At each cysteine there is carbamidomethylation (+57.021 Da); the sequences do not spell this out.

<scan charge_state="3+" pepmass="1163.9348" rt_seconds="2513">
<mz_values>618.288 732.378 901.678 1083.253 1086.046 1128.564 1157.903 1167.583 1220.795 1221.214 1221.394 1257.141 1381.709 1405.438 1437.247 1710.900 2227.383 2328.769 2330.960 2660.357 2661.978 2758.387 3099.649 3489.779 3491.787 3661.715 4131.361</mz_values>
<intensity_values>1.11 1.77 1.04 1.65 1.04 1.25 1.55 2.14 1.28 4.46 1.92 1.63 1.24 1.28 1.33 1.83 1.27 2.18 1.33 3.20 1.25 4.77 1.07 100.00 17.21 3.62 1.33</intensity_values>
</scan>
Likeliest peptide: DQFNLIVFSTEATQWRPSLVPASAENVN[+0.9840]KAR
Estimated probability: 20%
Other candidates: DQFNLIVFSTEATQ[+0.9840]WRPSLVPASAENVNKAR, 20%; DQFNLIVFSTEATQWRPSLVPASAEN[+0.9840]VNKAR, 15%
Interpreted peaks for the first candidate: 3489.779 (prec+), 2660.357 (y24+), 1257.141 (y23++), 618.288 (b5+), 3099.649 (y28+)

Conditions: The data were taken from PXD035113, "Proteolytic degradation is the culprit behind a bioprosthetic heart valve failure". Origin (species): Homo sapiens. Proteins were cut into peptides with trypsin. MS/MS acquired on maXis.